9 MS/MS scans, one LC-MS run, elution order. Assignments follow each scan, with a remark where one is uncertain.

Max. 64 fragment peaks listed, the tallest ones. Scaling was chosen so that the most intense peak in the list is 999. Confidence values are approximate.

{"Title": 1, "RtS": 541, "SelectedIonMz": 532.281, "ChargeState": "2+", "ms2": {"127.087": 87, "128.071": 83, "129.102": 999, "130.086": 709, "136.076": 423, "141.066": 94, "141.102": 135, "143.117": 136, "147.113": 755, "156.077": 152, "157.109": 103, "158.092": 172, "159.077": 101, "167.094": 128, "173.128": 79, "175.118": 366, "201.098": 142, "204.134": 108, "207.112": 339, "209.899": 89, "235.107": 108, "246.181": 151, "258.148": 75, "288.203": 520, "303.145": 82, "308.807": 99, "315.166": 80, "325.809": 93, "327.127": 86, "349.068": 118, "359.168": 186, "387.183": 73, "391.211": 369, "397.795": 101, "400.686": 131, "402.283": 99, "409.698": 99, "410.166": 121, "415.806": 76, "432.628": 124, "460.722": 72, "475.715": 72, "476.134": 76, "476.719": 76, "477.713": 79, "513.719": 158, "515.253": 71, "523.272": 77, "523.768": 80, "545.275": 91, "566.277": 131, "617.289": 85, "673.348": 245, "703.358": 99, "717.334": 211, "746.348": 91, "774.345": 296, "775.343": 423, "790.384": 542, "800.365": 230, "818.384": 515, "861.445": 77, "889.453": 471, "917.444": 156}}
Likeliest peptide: AYRPGD(cam)TVK
Conf.: 75%
Fragment ions:
129.102 → y1-H2O
130.086 → y1-NH3
136.076 → immonium Y
147.113 → y1
207.112 → a2
235.107 → b2
246.181 → y2
327.127 → int(PGD(cam))
359.168 → b6(2+)
391.211 → b3
400.686 → b7-H2O(2+)
409.698 → b7(2+)
523.272 → prec-H2O(2+)
523.768 → prec-NH3(2+)
545.275 → b5
673.348 → y6
717.334 → b6
790.384 → a7
800.365 → b7-H2O
818.384 → b7
889.453 → a8
917.444 → b8

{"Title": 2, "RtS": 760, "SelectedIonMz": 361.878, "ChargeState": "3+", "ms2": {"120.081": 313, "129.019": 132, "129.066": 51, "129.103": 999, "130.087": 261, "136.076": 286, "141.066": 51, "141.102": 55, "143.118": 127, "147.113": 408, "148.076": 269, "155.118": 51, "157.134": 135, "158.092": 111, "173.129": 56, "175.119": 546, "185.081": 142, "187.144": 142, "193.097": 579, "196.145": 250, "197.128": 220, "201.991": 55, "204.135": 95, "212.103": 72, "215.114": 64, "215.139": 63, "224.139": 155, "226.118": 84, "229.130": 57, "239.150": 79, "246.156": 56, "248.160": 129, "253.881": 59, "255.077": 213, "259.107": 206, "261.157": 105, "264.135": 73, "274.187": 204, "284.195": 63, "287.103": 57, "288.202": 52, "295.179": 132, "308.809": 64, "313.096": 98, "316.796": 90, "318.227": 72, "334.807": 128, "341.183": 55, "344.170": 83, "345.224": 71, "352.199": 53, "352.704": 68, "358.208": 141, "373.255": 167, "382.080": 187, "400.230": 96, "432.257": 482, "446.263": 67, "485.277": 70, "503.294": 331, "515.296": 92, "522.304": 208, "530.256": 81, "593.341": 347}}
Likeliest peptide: QLALKD(cam)PNK
Conf.: 40%
Fragment ions:
129.103 → y1-H2O
130.087 → y1-NH3
147.113 → y1
224.139 → b2-H2O
261.157 → y2
295.179 → b3-H2O
341.183 → y3-NH3
358.208 → y3
530.256 → y4

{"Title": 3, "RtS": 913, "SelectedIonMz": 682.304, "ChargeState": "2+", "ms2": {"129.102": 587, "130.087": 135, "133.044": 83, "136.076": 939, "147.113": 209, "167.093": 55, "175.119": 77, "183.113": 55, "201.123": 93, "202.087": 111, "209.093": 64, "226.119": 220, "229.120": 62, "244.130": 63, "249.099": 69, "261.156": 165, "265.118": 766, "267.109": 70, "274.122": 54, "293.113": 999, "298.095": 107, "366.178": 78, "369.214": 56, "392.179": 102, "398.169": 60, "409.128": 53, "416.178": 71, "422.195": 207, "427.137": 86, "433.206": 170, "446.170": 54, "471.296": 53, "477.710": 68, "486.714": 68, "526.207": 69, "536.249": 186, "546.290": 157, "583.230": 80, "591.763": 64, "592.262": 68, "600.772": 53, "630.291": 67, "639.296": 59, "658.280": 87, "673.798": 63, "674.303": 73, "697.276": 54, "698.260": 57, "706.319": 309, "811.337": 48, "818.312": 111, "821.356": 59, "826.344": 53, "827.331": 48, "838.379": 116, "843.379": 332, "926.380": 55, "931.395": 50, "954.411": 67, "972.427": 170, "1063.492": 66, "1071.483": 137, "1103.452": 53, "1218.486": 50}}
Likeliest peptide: YEVEHC(cam)LD(cam)NK
Conf.: 90%
Fragment ions:
129.102 → y1-H2O
130.087 → y1-NH3
133.044 → immonium C(cam)
136.076 → immonium Y
147.113 → y1
201.123 → int(EV-CO)
229.120 → int(EV)
244.130 → y2-NH3
249.099 → int(EH-H2O)
261.156 → y2
265.118 → a2
267.109 → int(EH)
274.122 → int(C(cam)L)
293.113 → b2
298.095 → int(HC(cam))
366.178 → int(VEH)
392.179 → b3
409.128 → int(EHC(cam)-H2O)
416.178 → y3-NH3
422.195 → y6(2+)
427.137 → int(EHC(cam))
433.206 → y3
446.170 → int(C(cam)LD(cam))
477.710 → y7-H2O(2+)
486.714 → y7(2+)
526.207 → int(VEHC(cam))
536.249 → y8(2+)
546.290 → y4
583.230 → int(HC(cam)LD(cam))
591.763 → y9-H2O(2+)
592.262 → y9-NH3(2+)
600.772 → y9(2+)
630.291 → a5
658.280 → b5
673.798 → prec-NH3(2+)
674.303 → prec-NH3(2+) isotope
706.319 → y5
818.312 → b6
826.344 → y6-NH3
843.379 → y6
931.395 → b7
954.411 → y7-H2O
972.427 → y7
1071.483 → y8
1103.452 → b8

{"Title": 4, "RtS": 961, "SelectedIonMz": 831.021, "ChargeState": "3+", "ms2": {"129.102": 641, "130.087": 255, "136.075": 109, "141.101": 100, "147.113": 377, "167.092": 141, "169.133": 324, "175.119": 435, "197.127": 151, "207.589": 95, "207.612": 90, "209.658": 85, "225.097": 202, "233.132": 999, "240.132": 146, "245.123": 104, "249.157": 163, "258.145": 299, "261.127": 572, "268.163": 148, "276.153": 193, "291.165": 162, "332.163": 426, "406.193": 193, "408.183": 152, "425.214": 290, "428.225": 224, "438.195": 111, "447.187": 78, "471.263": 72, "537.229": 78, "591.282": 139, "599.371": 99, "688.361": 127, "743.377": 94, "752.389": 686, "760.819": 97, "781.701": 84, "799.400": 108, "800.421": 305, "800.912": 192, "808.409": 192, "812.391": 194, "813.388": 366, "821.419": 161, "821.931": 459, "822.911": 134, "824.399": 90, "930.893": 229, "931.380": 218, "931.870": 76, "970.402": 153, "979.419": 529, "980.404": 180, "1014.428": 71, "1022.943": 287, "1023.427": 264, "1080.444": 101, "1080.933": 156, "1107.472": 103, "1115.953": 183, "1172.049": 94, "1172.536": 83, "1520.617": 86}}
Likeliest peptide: M(ox)LADSPPQDH(cam)SC(cam)C(cam)SGALYHGSK
Conf.: 35%
Fragment ions:
129.102 → y1-H2O
130.087 → y1-NH3
136.075 → immonium Y
147.113 → y1
197.127 → b2-CH4SO
233.132 → a2
261.127 → b2
268.163 → b3-CH4SO
291.165 → y3
332.163 → b3
428.225 → y4
438.195 → int(PPQD)
447.187 → b4
591.282 → y5
760.819 → y13(2+)
930.893 → y16(2+)
970.402 → y17-H2O(2+)
979.419 → y17(2+)
1014.428 → y18-NH3(2+)
1022.943 → y18(2+)
1023.427 → b18-H2O(2+)
1080.444 → y19(2+)
1107.472 → y20-NH3(2+)
1115.953 → y20(2+)
1520.617 → y13

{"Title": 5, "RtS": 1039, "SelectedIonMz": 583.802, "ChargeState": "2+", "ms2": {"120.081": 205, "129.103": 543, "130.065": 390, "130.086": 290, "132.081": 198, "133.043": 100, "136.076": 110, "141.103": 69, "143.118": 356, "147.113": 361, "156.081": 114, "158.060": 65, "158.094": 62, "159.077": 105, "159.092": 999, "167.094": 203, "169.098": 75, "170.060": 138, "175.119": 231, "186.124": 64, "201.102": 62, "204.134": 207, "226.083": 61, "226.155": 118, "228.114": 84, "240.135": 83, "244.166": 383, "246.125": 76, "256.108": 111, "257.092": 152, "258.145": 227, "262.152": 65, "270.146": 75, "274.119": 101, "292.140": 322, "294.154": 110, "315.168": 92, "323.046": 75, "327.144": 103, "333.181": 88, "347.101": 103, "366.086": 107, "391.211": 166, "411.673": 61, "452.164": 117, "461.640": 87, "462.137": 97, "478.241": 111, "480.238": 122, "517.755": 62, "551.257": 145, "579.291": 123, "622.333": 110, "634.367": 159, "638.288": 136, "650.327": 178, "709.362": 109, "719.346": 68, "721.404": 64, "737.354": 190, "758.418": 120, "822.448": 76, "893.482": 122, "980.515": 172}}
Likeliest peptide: WSATSPH(cam)VPK
Conf.: 70%
Fragment ions:
129.103 → y1-H2O
130.086 → y1-NH3
147.113 → y1
159.092 → immonium W
226.155 → y2-H2O
244.166 → y2
246.125 → a2
256.108 → b2-H2O
274.119 → b2
327.144 → b3-H2O
391.211 → int(PH(cam)V)
478.241 → int(SPH(cam)V)
634.367 → y5
721.404 → y6
822.448 → y7
893.482 → y8
980.515 → y9

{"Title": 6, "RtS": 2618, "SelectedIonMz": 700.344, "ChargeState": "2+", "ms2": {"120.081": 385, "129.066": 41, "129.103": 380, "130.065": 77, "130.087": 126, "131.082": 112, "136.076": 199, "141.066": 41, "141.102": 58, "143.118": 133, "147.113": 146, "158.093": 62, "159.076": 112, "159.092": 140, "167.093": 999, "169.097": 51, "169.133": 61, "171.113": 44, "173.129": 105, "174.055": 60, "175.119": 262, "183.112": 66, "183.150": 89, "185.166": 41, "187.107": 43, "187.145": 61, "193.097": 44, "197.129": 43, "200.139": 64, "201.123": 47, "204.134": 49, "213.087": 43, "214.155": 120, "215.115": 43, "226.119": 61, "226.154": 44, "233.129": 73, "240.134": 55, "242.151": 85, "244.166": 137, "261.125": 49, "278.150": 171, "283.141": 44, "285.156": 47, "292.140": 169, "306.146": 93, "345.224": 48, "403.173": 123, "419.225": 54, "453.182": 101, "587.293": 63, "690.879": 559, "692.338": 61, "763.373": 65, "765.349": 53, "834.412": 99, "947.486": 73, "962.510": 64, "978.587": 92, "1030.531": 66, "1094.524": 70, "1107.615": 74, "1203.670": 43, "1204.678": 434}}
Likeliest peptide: (cam)-TFM(ox)LAASWNGTK
Conf.: 85%
Fragment ions:
120.081 → immonium F
129.103 → y1-H2O
130.087 → y1-NH3
131.082 → a1
147.113 → y1
159.076 → b1
159.092 → immonium W
278.150 → a2
306.146 → b2
419.225 → y4
453.182 → b3
587.293 → y5-H2O
692.338 → y6
763.373 → y7
834.412 → y8
947.486 → y9
1030.531 → y10-CH4SO
1094.524 → y10

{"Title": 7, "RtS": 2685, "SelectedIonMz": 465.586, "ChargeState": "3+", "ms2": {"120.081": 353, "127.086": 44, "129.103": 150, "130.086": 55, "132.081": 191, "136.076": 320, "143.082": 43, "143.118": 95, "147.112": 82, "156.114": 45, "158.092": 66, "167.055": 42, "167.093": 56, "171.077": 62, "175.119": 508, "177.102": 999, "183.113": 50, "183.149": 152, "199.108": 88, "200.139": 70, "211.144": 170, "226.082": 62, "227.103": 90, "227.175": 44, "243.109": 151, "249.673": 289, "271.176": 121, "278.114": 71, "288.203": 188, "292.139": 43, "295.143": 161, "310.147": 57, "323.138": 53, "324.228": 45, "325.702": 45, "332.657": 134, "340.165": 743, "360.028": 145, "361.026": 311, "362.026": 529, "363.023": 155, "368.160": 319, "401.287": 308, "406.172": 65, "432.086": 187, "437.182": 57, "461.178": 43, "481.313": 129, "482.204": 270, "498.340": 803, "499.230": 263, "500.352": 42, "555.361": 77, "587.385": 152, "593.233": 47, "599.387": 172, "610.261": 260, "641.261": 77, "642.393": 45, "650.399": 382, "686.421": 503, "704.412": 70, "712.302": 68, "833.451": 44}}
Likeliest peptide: (cam)-FYNQVSTPLLR
Conf.: 70%
Fragment ions:
120.081 → immonium F
136.076 → immonium Y
158.092 → y1-NH3
175.119 → y1
177.102 → a1
183.149 → int(PL-CO)
199.108 → int(TP)
211.144 → int(PL)
227.175 → int(LL)
243.109 → int(NQ)
249.673 → y4(2+)
271.176 → y2-NH3
278.114 → int(YN)
288.203 → y2
324.228 → int(PLL)
340.165 → a2
368.160 → b2
401.287 → y3
406.172 → int(YNQ)
481.313 → y4-NH3
482.204 → b3
498.340 → y4
593.233 → b4-NH3
599.387 → y5
610.261 → b4
686.421 → y6

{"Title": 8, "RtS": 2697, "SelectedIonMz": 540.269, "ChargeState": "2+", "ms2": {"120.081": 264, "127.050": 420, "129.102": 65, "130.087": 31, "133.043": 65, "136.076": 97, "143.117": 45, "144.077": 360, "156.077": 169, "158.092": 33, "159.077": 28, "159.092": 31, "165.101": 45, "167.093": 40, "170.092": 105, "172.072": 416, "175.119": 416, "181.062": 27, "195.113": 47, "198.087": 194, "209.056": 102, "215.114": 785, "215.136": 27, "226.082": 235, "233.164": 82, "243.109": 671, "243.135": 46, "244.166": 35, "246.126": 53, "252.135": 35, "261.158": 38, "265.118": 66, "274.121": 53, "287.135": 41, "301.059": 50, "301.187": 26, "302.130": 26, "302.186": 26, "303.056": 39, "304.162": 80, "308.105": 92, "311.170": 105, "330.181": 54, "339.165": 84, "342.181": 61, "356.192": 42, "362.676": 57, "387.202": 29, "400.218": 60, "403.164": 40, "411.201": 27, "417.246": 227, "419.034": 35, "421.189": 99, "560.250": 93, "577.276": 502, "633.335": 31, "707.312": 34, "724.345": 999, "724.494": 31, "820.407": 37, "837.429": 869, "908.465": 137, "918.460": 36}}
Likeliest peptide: (cam)-NALFC(cam)LER
Conf.: 85%
Fragment ions:
120.081 → immonium F
133.043 → immonium C(cam)
144.077 → a1
158.092 → y1-NH3
172.072 → b1
175.119 → y1
215.114 → a2
226.082 → b2-NH3
233.164 → int(LF-CO)
243.109 → b2
243.135 → int(LE)
246.126 → int(C(cam)L-CO)
261.158 → int(LF)
274.121 → int(C(cam)L)
287.135 → y2-NH3
304.162 → y2
308.105 → int(FC(cam))
339.165 → b3-NH3
356.192 → b3
362.676 → y5(2+)
400.218 → y3-NH3
403.164 → int(C(cam)LE)
417.246 → y3
421.189 → int(LFC(cam))
560.250 → y4-NH3
577.276 → y4
707.312 → y5-NH3
724.345 → y5
820.407 → y6-NH3
837.429 → y6
908.465 → y7

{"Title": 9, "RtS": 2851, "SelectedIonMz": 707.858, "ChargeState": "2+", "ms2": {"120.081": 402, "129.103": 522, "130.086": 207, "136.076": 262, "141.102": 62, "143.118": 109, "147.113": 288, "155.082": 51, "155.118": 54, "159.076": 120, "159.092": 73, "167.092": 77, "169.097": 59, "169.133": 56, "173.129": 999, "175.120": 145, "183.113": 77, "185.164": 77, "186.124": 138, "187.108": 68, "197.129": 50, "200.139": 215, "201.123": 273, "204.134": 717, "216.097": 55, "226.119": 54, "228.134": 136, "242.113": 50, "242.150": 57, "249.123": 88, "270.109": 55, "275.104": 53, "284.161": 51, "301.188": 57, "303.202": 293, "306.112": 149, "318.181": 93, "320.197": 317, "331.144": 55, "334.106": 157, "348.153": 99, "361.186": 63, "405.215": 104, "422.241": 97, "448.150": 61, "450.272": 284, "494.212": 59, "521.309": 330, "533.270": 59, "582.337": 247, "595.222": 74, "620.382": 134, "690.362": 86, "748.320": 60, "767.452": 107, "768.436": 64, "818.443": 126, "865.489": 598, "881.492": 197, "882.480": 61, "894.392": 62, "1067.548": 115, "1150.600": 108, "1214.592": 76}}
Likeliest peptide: TVM(ox)E(cam)NFVAFVGK
Conf.: 90%
Fragment ions:
120.081 → immonium F
129.103 → y1-H2O
130.086 → y1-NH3
147.113 → y1
173.129 → a2
183.113 → b2-H2O
186.124 → y2-H2O
187.108 → y2-NH3
201.123 → b2
204.134 → y2
284.161 → b3-CH4SO
303.202 → y3
306.112 → int(M(ox)E(cam)-CO)
318.181 → int(FVA)
334.106 → int(M(ox)E(cam))
348.153 → b3
361.186 → int(NFV)
448.150 → int(M(ox)E(cam)N)
450.272 → y4
521.309 → y5
595.222 → int(M(ox)E(cam)NF)
620.382 → y6
767.452 → y7
881.492 → y8
894.392 → b7
1067.548 → y9
1214.592 → y10

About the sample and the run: Protein digestion was performed with trypsin. Which instrument and fragmentation? Q Exactive HF and HCD.